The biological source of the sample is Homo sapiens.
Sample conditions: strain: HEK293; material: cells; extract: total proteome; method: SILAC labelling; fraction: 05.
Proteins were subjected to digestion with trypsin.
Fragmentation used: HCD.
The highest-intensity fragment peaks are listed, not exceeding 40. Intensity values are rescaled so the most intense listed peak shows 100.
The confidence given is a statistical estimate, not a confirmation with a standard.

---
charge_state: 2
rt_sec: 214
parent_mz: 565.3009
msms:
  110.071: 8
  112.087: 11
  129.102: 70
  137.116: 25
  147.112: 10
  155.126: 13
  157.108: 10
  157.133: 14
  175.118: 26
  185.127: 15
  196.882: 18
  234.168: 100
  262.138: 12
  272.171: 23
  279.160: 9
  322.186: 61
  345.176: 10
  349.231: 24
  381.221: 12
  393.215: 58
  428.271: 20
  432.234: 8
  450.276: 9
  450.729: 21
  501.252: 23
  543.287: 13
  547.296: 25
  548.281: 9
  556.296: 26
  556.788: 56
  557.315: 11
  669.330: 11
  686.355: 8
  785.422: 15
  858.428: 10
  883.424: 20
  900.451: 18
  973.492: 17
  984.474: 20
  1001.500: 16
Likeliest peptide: KTDVEERPR (99%)
PTMs: none | Elemental formula: C46H80N16O17 | Monoisotopic mass: 1128.5887 Da | Bonds covered: 8 of 8 | Protein match: Helicase-like transcription factor (HLTF, Q14527) | Position in protein: 468-476 | Protein's organism: Homo sapiens
Matched peaks: 175.118: y1; 272.171: y2; 428.271: y3; 557.315: y4; 279.160: y4^2; 686.355: y5; 785.422: y6; 393.215: y6^2; 900.451: y7; 450.729: y7^2; 1001.500: y8; 501.252: y8^2; 345.176: b3; 858.428: b7; 157.108: y1-18; 669.330: y5-17; 883.424: y7-17; 984.474: y8-17; 556.296: precursor-18^2; 556.788: precursor-17^2; 112.087: immonium R-17